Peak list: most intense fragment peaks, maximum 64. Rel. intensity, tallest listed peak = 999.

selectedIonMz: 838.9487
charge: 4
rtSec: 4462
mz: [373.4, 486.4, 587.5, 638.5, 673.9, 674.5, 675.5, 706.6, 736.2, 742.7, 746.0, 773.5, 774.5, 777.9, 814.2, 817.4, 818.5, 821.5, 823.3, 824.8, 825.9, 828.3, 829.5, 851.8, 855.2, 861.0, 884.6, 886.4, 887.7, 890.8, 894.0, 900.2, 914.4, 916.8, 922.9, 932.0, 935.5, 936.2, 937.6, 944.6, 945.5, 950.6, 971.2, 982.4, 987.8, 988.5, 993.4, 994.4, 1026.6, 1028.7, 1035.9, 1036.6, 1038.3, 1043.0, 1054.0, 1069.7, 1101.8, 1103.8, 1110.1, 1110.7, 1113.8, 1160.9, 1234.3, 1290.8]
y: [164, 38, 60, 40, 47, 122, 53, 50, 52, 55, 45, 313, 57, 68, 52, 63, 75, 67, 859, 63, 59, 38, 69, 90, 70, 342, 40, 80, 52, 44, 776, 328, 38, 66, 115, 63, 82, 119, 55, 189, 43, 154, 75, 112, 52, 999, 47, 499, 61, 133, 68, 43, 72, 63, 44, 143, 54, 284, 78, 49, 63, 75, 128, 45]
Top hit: LKPLGNEIVAVYDAAGNHPFVNM(+15.99)IVSTIPEK (prob. 99%)
PTMs: oxidation on M23
Elemental formula: C152H242N38O45S
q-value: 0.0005
Observed mass: 3351.766 Da
Peak annotations: y(3) = 373.4; y(4) = 486.4; y(5) = 587.5; y(6) = 674.5; y(7) = 773.5; y(16)^2 = 900.2; y(17)^2 = 935.5; y(18)^2 = 971.2; y(19)^2 = 1028.7; y(20)^2 = 1110.1; b(10) = 1035.9; b(21)^2 = 1103.8; b(22)^2 = 1160.9; b(23)^2 = 1234.3; b(23)^3 = 823.3; b(24)^2 = 1290.8; b(24)^3 = 861.0; b(25)^3 = 894.0; b(28)^3 = 994.4; b(30)^3 = 1069.7; b(26)^3 or b(18)-H2O^2 = 922.9; y(6)+i = 675.5; y(7)+i = 774.5

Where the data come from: Sample species: Magallana gigas. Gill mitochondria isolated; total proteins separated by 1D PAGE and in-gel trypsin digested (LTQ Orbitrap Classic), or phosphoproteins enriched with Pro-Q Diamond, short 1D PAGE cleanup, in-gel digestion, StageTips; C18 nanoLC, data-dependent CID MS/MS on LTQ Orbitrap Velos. Experimental condition: material: gill mitochondria. The proteins underwent trypsin digestion. Ions fragmented via CID. Low-resolution MS/MS; allow 0.5 m/z on fragment masses.